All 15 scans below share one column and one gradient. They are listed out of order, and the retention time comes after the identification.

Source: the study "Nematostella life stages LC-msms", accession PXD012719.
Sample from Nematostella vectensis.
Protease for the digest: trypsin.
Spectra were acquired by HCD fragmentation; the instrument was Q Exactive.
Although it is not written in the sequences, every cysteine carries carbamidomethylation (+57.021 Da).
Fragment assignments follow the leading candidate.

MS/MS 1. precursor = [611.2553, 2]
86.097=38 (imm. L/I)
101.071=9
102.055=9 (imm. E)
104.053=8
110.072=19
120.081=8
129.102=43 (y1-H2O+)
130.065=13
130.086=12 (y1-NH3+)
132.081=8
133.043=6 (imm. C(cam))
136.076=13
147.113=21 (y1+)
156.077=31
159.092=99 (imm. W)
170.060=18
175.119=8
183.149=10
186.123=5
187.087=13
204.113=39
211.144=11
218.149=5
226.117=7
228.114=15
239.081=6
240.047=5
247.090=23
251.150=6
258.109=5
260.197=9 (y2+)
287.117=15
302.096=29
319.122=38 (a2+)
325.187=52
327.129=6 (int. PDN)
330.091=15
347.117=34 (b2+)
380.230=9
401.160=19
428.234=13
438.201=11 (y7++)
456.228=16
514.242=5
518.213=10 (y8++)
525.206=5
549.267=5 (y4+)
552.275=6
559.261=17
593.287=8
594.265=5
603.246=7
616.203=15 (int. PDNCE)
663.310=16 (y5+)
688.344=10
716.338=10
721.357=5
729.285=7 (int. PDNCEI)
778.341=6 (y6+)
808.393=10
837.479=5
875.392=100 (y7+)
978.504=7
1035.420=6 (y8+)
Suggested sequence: WCPDNCEIK 99%
Elution time: 56.5 minutes

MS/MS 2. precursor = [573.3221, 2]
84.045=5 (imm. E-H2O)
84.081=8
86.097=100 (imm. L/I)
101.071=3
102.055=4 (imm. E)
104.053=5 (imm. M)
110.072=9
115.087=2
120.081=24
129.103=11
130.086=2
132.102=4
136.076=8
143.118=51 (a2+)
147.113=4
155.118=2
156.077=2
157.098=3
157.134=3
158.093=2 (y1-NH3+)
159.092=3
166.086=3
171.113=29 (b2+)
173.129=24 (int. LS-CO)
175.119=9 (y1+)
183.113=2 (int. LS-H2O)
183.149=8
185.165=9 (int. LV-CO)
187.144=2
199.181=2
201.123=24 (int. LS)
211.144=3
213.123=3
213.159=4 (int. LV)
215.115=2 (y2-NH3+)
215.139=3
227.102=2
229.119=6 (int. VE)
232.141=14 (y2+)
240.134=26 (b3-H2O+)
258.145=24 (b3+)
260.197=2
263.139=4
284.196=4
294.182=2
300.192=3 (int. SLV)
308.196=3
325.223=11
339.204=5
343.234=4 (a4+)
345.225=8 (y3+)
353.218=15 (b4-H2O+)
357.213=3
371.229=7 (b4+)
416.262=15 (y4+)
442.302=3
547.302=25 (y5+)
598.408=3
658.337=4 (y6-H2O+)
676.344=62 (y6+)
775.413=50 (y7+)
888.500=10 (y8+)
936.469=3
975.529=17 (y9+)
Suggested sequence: GLSLVEMAIGR 99%
Elution time: 106.3 minutes

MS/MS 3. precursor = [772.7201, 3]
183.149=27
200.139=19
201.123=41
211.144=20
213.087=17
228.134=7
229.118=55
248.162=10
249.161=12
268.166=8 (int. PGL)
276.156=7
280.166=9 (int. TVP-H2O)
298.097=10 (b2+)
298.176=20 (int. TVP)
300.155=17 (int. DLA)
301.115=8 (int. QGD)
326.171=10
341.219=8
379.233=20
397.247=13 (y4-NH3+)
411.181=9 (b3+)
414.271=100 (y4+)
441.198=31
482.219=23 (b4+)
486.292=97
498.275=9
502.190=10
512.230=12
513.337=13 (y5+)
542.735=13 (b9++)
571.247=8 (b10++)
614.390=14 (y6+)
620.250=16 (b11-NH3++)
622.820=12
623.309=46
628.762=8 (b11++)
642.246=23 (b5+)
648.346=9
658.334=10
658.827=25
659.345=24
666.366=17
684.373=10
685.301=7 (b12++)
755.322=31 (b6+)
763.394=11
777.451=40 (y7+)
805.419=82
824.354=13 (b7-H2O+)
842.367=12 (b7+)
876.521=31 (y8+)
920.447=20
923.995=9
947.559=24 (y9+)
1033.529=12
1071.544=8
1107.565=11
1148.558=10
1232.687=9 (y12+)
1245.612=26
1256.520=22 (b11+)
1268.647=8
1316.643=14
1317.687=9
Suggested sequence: HCLACLSNQGDLAVYTVPGLK 99%
Elution time: 94.9 minutes

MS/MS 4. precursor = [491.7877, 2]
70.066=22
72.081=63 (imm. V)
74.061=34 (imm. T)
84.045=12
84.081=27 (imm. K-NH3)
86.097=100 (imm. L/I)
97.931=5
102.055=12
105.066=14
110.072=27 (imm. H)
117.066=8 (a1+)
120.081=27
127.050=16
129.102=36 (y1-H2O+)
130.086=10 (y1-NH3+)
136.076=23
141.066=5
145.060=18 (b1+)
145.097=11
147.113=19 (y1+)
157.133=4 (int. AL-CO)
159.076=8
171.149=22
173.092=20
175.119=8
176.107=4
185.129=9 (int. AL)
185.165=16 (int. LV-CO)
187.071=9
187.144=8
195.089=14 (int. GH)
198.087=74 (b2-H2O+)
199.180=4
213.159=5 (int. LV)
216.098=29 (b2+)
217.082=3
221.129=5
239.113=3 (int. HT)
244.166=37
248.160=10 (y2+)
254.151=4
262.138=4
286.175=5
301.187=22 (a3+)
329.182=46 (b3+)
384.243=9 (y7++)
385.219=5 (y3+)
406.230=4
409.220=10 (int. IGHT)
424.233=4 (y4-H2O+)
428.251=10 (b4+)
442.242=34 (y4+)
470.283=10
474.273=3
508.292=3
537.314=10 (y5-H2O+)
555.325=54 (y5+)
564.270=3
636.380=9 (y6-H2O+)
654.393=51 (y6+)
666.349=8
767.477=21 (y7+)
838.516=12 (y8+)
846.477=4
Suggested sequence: (+43.01)-TALVIGHTK 90%
Elution time: 58.9 minutes

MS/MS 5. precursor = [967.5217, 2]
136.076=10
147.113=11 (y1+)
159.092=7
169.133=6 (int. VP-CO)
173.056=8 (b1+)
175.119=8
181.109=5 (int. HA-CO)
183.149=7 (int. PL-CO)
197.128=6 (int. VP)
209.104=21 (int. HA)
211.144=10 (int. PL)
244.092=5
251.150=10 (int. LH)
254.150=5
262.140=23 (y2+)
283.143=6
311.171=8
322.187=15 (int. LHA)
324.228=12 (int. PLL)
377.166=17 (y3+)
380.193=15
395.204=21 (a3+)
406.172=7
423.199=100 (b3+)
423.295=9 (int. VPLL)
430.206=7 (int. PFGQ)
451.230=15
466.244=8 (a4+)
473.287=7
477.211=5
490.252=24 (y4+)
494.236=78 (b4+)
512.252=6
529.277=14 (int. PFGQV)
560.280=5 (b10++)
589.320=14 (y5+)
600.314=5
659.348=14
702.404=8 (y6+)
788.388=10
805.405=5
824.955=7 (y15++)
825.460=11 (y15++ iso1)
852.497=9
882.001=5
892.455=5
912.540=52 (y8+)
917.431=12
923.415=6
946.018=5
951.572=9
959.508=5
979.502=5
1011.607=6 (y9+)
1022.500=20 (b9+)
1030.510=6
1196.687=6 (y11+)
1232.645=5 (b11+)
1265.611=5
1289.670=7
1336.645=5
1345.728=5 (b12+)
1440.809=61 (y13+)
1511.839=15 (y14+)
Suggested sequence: (+43.01)-ELHAPFGQVPLLVIDDK 90%
Elution time: 129.6 minutes

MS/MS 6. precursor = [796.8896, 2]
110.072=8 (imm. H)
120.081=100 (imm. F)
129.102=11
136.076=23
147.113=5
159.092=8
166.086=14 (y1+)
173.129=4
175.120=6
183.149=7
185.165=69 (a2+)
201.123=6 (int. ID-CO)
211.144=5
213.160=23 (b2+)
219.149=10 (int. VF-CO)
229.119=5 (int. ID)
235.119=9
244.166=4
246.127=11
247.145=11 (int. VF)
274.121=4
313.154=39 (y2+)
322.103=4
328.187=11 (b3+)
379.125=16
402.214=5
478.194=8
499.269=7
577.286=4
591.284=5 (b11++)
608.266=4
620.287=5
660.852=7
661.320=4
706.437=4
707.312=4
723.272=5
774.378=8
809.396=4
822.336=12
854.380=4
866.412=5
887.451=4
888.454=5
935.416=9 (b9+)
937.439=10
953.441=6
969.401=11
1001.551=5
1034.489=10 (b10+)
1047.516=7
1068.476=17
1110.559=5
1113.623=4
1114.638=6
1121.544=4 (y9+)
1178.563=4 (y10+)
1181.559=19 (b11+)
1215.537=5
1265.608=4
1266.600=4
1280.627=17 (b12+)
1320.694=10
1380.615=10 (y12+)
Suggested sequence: VIDSGPNDHVFVFF 99%
Elution time: 124.3 minutes

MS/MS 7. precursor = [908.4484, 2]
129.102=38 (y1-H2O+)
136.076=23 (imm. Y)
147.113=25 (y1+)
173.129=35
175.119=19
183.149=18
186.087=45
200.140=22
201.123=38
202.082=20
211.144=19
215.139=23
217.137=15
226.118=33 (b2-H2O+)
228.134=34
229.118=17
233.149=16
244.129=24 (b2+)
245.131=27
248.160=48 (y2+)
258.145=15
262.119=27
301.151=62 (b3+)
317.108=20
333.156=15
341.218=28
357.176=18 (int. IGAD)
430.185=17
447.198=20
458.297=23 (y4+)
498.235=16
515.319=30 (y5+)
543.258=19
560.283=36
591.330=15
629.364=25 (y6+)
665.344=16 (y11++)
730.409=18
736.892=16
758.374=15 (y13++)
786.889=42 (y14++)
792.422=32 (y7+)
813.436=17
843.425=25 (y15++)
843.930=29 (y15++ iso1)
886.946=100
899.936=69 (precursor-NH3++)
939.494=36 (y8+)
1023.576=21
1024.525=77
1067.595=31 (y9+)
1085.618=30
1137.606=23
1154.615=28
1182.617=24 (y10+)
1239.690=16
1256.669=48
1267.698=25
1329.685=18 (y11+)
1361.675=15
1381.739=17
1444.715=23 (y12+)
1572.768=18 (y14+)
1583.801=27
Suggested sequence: (+43.01)-SIGADFDKFYNGPLTK 90%
Elution time: 112.9 minutes

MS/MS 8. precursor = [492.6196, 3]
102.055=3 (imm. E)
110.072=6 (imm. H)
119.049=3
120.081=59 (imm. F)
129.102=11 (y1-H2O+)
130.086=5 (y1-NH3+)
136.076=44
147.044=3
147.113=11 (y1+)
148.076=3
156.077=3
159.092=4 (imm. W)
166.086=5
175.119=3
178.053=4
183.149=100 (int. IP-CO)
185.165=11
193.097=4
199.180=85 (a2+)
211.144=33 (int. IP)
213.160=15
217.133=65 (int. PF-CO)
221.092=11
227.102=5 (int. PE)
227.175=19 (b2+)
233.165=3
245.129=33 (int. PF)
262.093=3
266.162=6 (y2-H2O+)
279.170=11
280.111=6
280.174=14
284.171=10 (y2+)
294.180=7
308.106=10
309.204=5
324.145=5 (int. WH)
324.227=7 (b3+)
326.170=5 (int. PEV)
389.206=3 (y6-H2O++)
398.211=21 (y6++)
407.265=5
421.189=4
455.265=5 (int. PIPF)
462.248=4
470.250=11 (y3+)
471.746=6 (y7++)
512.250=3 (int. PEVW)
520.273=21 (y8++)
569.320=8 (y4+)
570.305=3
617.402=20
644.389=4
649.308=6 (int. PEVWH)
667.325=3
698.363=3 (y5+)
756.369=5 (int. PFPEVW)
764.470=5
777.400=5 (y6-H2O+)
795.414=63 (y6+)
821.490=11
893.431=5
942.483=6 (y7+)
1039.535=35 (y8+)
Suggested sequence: IIPIPFPEVWHK 99%
Elution time: 109.7 minutes

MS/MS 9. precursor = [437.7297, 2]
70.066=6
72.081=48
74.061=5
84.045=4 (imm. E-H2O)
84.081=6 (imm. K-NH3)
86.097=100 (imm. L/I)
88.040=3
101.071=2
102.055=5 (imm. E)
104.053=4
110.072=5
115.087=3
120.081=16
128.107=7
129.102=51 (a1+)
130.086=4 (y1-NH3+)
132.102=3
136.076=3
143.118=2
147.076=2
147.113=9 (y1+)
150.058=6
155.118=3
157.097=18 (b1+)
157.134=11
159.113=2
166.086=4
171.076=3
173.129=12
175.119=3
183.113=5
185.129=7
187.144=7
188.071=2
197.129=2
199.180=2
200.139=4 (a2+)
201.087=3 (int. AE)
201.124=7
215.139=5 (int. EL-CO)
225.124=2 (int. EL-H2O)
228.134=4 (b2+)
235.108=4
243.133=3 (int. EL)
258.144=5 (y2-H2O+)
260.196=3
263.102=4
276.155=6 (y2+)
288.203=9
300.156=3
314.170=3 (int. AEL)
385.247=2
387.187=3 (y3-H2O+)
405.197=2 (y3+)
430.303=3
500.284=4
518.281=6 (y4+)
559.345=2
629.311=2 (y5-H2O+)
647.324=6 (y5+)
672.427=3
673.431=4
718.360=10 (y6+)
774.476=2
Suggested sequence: (+43.01)-LAELEEK 85%
Elution time: 87.9 minutes

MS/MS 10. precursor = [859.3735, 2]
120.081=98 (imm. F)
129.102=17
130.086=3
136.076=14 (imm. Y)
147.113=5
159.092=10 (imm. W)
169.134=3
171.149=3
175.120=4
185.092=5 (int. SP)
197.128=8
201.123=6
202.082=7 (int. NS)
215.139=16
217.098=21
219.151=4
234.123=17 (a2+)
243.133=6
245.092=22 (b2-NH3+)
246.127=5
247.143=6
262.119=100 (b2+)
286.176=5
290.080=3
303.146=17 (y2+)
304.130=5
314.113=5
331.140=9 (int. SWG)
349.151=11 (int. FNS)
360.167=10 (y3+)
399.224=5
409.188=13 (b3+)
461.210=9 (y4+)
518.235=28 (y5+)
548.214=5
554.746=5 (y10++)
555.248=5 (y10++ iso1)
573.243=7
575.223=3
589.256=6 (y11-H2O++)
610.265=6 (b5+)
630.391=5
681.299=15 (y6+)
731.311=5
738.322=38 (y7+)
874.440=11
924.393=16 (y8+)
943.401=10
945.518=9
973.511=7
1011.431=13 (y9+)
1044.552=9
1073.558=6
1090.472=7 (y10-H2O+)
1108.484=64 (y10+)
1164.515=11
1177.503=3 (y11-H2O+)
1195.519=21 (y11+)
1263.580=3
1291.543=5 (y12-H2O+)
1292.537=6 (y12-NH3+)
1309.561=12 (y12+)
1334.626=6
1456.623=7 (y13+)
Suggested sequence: FNFNSPSWGYGTGHF 99%
Elution time: 109.1 minutes

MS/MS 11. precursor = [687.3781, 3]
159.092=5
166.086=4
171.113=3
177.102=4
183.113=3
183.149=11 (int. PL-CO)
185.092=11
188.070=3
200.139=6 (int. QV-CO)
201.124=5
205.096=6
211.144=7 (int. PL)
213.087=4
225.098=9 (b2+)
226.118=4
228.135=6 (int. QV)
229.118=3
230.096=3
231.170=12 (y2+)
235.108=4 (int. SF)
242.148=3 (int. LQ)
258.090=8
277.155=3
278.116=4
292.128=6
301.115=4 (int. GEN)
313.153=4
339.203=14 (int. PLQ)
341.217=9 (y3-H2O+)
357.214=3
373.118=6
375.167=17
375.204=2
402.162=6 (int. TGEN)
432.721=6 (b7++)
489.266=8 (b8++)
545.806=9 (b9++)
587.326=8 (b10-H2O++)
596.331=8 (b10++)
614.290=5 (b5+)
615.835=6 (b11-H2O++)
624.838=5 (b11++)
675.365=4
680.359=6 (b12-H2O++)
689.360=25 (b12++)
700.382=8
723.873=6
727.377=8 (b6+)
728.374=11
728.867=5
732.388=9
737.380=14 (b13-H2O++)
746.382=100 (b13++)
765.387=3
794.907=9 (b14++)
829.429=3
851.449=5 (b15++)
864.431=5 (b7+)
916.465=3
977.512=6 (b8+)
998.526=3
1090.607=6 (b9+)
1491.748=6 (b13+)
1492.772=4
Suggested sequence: HSFEIIHLLTGENPLQVL 99%
Elution time: 135.0 minutes

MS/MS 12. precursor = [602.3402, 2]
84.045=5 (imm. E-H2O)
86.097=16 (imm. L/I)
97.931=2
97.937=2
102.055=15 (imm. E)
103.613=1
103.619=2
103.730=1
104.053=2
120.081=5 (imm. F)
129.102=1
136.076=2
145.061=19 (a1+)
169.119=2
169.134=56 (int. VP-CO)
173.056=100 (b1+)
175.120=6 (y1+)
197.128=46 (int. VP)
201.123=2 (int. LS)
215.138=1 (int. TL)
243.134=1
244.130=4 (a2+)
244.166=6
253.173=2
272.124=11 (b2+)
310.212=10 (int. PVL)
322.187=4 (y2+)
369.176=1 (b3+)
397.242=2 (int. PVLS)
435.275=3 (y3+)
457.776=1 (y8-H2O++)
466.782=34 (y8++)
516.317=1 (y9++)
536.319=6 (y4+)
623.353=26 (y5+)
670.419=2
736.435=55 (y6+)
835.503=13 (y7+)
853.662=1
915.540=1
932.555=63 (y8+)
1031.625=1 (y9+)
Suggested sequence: (+43.01)-EVPVLSTLFR 90%
Elution time: 148.3 minutes

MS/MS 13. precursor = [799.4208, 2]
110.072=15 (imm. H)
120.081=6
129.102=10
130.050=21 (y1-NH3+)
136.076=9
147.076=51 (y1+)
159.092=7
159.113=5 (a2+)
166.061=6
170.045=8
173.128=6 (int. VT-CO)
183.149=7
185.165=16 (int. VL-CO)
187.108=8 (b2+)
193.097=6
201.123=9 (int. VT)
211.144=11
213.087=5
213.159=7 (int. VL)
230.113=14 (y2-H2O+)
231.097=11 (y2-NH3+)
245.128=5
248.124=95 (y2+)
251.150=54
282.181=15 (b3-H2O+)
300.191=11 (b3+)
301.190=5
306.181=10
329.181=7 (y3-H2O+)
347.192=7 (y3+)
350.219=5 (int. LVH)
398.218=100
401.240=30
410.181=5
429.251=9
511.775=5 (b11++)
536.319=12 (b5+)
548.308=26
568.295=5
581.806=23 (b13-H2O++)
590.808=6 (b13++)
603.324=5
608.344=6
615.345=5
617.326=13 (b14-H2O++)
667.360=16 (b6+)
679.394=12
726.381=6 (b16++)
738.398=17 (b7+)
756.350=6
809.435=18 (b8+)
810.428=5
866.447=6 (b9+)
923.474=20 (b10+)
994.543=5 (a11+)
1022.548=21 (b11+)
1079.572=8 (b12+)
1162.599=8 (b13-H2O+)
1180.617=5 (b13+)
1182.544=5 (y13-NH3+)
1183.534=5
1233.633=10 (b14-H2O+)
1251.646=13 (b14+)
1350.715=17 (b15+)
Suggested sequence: SVLVHMAAGGVGTAVTQ 99%
Elution time: 79.0 minutes

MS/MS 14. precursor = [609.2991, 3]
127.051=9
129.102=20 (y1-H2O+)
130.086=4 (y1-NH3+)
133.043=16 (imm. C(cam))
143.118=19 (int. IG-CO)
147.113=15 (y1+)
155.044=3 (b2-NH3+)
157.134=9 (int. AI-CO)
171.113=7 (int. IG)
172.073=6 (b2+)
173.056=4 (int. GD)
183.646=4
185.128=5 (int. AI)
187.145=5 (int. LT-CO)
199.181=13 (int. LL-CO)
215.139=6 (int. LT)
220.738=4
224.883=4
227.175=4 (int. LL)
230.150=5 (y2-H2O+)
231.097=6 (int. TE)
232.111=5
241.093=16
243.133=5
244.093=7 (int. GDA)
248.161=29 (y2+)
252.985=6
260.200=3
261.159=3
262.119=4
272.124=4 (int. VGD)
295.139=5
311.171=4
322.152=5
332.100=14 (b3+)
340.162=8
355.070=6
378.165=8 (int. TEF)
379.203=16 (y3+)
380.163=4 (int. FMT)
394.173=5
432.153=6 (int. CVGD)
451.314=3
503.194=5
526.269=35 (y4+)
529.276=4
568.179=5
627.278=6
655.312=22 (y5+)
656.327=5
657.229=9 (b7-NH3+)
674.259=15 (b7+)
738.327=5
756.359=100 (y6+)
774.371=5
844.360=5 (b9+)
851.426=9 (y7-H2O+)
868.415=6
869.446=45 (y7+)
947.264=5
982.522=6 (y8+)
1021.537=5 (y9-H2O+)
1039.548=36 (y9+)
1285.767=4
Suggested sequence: GNCVGDAIGLLTEFMTK 99%
Elution time: 153.2 minutes

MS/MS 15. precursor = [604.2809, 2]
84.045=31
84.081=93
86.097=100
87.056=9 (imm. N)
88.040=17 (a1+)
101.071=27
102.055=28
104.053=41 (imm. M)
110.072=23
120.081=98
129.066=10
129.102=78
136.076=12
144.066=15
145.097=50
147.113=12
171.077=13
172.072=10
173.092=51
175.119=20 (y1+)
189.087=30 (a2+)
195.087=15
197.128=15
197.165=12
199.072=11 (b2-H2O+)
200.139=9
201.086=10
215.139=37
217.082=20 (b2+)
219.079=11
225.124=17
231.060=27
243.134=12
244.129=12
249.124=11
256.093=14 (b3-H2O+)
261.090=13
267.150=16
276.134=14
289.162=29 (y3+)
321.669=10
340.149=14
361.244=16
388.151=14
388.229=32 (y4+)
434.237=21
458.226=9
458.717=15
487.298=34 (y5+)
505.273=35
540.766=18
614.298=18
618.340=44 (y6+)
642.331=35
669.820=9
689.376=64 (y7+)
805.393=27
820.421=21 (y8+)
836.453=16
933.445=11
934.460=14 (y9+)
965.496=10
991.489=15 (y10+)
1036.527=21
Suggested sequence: DTGNMAMVVGGR 99%
Elution time: 68.5 minutes